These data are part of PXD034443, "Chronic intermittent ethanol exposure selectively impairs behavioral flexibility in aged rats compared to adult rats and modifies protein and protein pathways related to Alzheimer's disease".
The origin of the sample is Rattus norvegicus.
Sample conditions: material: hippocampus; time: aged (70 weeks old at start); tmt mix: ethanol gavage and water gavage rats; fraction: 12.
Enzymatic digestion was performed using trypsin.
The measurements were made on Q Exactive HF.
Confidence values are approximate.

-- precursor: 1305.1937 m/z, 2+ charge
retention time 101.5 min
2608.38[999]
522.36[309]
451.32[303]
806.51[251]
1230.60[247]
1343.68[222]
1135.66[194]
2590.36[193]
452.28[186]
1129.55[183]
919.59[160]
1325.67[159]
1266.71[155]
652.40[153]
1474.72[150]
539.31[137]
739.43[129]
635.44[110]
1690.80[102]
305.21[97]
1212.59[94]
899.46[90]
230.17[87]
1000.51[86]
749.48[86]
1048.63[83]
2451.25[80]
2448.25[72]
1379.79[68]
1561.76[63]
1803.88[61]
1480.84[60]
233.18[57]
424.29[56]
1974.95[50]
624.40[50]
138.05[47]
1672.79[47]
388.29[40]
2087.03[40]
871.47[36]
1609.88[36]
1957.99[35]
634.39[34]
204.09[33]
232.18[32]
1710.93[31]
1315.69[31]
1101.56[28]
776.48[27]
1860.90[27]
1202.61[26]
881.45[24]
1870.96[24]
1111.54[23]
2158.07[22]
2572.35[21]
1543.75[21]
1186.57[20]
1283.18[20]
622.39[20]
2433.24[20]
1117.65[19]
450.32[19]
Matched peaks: cleaved tag = 305.21, a1+ = 424.29, y1+ = 451.32, b1+ = 452.28, y2+ = 522.36, b2+ = 539.31, a3+ = 624.40, b3-H2O+ = 634.39, y3+ = 635.44, b3+ = 652.40, b4+ = 739.43, y4+ = 749.48, y5+ = 806.51, a5+ = 871.47, b5-H2O+ = 881.45, b5+ = 899.46, y6+ = 919.59, b6+ = 1000.51, y7+ = 1048.63, a7+ = 1101.56, b7-H2O+ = 1111.54, y8-H2O+ = 1117.65, b7+ = 1129.55, y8+ = 1135.66, a8+ = 1202.61, b8-H2O+ = 1212.59, b8+ = 1230.60, y9+ = 1266.71, a9+ = 1315.69, b9-H2O+ = 1325.67, b9+ = 1343.68, y10+ = 1379.79, b10+ = 1474.72, y11+ = 1480.84, b11-H2O+ = 1543.75, b11+ = 1561.76, y12+ = 1609.88, b12-H2O+ = 1672.79, b12+ = 1690.80, y13+ = 1710.93, b13+ = 1803.88, b14+ = 1860.90, y14+ = 1870.96, y15+ = 1957.99, b15+ = 1974.95
Sequence: [TMTpro]-FSLSC[Carbamidomethyl]TETLMSELGNIAK[TMTpro]
Confidence in the match: almost certain, 99%
Modifications: a TMTpro tag on the N-terminus, carbamidomethylation on C5 and a TMTpro tag on K18 | Molecular formula: C101[13C]14H191N23[15N]4O36S2 | Monoisotopic mass: 2608.3738 Da | Error: -0.3 ppm | Share of listed intensity explained: 71% | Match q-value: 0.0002 | Protein's organism: Rattus norvegicus | Precursor neutral mass: 2608.373 Da | Residues the ladder does not order: none